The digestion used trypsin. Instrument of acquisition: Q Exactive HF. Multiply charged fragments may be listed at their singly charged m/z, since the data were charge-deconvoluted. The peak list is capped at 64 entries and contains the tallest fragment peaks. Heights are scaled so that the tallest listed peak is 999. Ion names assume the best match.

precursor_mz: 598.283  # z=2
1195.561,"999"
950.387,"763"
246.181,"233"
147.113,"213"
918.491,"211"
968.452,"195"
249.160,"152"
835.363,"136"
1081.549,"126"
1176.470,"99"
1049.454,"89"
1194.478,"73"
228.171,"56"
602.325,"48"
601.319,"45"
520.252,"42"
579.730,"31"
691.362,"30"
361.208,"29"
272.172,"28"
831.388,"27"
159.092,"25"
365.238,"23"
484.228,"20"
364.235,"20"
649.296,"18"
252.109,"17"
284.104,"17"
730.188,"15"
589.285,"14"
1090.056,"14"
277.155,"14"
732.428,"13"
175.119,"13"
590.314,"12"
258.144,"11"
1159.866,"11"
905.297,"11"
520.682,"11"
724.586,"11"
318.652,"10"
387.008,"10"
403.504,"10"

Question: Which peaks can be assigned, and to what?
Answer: 147.11 -> y1; 246.18 -> y2; 361.21 -> y3; 520.25 -> b4; 649.30 -> b5; 835.36 -> b7; 950.39 -> b8; 1049.45 -> b9; 228.17 -> y2-H2O; 1195.56 -> parent

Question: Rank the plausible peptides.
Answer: FRTDEADDVK, high, 99%

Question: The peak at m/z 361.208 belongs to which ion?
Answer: You are looking at y3 at m/z 361.208, which corresponds to the last 3 residues (DVK), charge 1+.

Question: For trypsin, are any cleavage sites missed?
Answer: 1 left uncut: after R2.